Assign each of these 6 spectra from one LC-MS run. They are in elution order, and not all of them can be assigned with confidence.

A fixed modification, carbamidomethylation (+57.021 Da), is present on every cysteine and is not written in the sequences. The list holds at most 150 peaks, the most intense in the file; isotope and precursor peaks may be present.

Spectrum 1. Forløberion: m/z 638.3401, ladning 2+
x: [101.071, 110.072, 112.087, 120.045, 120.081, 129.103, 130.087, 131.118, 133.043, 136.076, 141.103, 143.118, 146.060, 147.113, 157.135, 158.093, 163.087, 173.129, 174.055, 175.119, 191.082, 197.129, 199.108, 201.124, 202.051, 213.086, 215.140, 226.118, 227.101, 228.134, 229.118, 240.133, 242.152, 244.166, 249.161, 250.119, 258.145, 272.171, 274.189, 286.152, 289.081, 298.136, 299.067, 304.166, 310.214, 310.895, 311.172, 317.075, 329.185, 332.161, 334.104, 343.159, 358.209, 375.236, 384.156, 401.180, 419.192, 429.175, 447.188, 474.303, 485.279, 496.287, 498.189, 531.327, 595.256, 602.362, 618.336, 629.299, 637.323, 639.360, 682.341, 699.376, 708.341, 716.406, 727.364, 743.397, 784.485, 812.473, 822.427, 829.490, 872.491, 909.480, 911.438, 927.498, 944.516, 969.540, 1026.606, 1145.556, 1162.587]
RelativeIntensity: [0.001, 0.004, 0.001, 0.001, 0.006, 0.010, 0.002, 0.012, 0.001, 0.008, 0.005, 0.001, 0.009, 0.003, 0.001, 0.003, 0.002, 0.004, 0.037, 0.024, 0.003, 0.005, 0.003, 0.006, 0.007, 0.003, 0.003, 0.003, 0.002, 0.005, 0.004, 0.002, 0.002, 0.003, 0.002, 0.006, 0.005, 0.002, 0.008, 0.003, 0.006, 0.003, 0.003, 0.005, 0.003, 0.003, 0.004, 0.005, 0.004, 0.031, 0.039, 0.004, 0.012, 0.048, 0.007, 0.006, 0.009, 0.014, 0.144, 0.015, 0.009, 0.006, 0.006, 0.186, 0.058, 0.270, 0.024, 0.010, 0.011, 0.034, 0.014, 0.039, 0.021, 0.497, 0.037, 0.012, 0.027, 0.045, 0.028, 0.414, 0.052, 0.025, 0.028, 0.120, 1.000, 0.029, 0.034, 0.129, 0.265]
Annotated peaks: none
Suggested sequence: none found

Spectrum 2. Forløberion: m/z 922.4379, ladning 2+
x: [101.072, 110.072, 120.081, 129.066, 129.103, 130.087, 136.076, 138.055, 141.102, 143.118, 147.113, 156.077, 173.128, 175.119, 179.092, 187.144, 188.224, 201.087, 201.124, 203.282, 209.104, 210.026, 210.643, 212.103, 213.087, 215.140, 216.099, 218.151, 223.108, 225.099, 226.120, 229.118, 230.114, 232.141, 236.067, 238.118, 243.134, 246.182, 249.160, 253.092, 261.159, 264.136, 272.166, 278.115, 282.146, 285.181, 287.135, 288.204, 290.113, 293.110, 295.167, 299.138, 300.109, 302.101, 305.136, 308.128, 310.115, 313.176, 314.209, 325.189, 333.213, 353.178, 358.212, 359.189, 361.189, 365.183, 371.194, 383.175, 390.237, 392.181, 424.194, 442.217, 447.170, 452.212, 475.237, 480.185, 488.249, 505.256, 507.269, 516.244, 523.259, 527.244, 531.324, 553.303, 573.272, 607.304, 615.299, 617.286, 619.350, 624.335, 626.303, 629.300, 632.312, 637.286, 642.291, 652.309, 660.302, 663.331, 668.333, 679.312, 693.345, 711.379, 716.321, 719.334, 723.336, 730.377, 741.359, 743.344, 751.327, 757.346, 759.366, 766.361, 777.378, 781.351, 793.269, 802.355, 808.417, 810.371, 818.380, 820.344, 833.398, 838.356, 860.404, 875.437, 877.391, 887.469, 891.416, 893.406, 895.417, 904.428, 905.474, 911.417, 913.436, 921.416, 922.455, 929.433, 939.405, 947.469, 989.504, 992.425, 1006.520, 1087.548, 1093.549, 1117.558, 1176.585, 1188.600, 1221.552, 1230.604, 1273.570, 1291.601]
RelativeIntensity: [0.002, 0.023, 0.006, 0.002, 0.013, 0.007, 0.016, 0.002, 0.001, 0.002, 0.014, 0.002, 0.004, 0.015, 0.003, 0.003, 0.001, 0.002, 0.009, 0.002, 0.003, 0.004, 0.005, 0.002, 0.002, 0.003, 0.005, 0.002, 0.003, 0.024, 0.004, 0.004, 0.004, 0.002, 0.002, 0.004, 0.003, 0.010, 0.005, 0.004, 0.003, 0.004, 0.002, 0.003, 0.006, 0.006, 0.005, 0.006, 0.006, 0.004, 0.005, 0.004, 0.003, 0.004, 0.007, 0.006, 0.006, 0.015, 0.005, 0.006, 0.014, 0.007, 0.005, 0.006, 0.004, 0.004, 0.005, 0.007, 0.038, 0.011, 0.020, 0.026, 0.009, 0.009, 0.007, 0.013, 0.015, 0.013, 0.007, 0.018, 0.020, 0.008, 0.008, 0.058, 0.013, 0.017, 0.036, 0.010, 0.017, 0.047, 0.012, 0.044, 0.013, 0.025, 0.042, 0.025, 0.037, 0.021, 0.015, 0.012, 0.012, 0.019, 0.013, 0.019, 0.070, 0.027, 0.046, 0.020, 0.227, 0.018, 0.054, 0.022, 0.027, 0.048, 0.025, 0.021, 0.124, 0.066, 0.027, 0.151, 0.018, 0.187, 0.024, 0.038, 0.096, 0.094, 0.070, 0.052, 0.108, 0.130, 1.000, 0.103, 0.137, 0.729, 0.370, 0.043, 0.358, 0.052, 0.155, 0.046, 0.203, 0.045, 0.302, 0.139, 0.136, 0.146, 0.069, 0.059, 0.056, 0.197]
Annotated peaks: none
Suggested sequence: no peptide assigned

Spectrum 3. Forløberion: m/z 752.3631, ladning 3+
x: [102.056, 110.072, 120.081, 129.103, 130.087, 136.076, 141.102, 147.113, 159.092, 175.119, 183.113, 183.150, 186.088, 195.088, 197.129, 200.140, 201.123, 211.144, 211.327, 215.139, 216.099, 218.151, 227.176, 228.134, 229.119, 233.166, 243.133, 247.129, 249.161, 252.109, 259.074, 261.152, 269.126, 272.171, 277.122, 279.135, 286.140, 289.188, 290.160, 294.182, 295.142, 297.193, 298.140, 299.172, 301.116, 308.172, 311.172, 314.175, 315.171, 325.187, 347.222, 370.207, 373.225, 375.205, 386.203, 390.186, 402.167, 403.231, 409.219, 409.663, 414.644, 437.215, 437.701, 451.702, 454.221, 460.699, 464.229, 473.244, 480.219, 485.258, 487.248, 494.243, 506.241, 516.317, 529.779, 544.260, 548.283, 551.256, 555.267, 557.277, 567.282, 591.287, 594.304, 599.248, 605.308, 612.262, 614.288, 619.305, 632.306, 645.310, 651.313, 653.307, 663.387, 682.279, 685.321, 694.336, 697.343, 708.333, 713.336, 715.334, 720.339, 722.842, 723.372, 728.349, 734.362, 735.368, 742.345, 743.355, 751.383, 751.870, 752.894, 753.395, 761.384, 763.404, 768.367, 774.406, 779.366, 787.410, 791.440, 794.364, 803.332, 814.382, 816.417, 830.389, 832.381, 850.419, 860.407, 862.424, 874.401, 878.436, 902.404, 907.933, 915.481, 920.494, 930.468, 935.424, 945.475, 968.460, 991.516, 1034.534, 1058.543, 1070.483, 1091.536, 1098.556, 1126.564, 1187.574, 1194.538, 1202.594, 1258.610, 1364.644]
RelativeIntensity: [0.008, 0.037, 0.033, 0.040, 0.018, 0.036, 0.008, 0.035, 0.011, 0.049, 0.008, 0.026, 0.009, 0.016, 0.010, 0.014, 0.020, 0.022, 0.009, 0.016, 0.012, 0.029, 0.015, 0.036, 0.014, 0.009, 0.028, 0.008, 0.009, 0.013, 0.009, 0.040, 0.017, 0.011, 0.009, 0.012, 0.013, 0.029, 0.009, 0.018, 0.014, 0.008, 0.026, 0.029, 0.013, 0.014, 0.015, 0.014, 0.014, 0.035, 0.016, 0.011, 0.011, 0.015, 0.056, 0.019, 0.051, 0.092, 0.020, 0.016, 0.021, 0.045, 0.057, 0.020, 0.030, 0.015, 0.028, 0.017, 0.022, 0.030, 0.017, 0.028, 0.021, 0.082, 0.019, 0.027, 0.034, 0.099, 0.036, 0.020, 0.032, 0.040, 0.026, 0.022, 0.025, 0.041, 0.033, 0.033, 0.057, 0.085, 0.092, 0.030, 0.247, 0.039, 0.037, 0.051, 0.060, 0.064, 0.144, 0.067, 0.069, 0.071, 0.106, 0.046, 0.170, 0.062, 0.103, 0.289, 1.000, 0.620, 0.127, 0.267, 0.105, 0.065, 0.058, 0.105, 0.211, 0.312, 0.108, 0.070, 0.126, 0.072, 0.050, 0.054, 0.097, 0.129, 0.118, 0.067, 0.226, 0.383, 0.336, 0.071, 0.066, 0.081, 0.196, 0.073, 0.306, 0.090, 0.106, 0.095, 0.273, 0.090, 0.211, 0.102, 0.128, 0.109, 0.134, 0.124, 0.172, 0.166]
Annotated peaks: none
Suggested sequence: no confident match

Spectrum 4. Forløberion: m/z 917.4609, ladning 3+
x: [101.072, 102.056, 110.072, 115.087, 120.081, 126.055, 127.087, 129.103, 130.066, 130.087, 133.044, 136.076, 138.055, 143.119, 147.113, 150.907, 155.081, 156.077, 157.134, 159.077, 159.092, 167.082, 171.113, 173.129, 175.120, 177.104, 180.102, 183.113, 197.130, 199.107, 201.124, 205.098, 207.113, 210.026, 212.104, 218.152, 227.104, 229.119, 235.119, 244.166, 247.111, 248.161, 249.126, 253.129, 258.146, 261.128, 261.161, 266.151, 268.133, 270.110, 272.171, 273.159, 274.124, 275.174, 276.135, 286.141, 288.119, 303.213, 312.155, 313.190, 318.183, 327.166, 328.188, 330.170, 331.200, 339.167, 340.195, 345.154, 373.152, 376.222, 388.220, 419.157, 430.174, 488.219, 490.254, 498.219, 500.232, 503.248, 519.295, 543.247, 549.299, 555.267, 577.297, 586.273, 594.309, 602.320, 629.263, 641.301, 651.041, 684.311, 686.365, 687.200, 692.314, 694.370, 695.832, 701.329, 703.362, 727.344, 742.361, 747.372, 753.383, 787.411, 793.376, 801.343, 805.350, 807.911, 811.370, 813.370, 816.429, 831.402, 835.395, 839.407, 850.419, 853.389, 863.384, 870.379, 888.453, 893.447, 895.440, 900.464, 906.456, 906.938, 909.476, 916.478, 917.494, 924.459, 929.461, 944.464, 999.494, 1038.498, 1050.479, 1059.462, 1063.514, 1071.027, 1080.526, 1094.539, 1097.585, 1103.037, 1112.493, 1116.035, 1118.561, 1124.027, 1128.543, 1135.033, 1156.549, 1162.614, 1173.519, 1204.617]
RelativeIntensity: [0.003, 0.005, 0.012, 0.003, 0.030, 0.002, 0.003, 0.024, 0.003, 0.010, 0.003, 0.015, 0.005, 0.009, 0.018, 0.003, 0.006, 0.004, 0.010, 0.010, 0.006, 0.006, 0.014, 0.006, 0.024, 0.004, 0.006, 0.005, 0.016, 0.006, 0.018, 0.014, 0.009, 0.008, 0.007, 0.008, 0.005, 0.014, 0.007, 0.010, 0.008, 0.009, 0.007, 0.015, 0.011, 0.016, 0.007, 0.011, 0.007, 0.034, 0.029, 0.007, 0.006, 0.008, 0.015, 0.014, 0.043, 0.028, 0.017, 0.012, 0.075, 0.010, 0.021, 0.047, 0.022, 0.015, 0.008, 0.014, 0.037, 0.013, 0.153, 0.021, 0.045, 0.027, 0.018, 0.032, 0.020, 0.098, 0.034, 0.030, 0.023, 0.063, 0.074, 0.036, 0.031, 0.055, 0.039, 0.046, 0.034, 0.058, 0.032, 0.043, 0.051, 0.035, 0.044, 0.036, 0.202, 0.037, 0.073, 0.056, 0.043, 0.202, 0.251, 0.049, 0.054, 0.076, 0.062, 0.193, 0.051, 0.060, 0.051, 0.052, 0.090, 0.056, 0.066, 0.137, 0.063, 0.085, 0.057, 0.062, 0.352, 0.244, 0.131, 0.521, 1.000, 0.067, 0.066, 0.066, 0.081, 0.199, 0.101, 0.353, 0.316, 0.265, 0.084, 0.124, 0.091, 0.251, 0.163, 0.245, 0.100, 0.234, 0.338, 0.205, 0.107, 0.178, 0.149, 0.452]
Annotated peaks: none
Suggested sequence: unknown

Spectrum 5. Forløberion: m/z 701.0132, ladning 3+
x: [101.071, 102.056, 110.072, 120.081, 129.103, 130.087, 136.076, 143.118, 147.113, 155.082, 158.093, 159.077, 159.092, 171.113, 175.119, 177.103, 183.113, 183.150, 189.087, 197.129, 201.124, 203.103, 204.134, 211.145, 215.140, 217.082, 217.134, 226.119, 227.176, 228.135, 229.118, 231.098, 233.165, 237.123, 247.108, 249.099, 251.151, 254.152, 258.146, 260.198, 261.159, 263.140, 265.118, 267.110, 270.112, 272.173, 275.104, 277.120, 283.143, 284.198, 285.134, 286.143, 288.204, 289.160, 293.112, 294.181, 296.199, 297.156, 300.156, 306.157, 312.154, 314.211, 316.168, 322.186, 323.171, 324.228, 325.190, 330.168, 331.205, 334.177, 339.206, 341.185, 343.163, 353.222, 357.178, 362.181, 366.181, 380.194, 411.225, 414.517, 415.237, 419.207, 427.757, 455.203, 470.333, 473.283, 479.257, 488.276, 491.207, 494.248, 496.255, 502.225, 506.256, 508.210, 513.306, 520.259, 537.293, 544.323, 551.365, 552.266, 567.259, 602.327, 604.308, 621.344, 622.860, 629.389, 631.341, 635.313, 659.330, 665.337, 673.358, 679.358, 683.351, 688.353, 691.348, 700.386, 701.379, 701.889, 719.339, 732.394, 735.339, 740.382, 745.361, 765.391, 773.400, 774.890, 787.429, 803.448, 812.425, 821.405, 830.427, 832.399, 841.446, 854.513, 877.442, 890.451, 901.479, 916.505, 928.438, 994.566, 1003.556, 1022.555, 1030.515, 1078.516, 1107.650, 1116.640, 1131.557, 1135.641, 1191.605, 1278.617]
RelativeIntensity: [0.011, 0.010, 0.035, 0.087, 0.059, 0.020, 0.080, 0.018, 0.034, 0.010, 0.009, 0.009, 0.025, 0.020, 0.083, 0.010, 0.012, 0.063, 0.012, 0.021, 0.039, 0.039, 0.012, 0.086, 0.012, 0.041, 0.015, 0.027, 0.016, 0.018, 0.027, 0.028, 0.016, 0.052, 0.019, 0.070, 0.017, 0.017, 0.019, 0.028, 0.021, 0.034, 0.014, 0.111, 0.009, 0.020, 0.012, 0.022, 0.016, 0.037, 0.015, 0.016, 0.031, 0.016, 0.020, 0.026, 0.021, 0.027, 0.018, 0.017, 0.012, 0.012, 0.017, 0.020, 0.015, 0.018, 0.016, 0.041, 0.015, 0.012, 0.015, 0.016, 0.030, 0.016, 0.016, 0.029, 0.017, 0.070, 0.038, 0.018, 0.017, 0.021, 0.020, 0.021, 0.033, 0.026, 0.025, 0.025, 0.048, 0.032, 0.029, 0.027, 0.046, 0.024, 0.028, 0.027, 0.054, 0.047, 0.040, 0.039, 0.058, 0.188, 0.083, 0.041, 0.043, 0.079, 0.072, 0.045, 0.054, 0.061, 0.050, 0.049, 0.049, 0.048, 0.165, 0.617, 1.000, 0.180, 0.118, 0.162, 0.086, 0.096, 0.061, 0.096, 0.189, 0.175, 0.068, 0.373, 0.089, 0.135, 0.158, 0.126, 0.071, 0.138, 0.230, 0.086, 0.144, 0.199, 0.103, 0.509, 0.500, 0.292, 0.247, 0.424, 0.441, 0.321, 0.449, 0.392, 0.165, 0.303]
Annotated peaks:
| m/z | ion |
|---|---|
| 102.056 | imm E |
| 110.072 | imm H |
| 120.081 | imm F |
| 158.093 | y1-NH3 |
| 175.119 | y1 |
| 203.103 | a2 |
| 231.098 | b2 |
| 488.276 | y4 |
| 602.327 | y5 |
| 901.479 | y8 |
| 928.438 | b16++ |
| 1030.515 | y9 |
| 1131.557 | y10 |
| 1278.617 | y11 |
Suggested sequence: TENVELHFTEEAVNEIAR
Certainty: 0.95
Elemental formula: C90H141N25O33
Explained intensity: 14%
Bond coverage: 9 of 17
Source protein: ATP-dependent heat shock protein, putative (BN1205_083540, V5BE69)
Protein positions: 855-872
Stretches of unproven order: T1-E2, N3-H7, E11-V13, E15-I16

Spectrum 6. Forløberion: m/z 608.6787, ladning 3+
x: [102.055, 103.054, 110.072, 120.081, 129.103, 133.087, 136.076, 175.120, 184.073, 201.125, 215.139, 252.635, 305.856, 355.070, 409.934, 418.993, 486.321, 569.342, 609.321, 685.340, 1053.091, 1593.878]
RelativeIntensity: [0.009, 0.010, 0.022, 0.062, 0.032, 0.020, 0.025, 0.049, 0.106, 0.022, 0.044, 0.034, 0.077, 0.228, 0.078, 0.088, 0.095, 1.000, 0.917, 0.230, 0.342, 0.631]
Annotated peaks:
| m/z | ion |
|---|---|
| 102.055 | imm E |
| 175.120 | y1 |
| 201.125 | internal SL |
| 215.139 | a2 |
| 569.342 | y5 |
| 685.340 | b6 |
Suggested sequence: LEEIAELVASSLPSPLR
Certainty: 0.60

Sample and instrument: The study covers Homo sapiens and Toxoplasma gondii RH. Sample conditions: strain: RH AP2XII-1 mAID / AP2XI-2 mAID; material: infected human foreskin fibroblast cells; genotype: AP2XII-1 and AP2XI-2 conditional double knockdown (auxin-inducible degron); treatment: indole-3-acetic acid (AP2 depletion); time: 48 h; medium: DMEM with 10% fetal bovine serum. Cleaved with trypsin. The instrument was Q Exactive HF.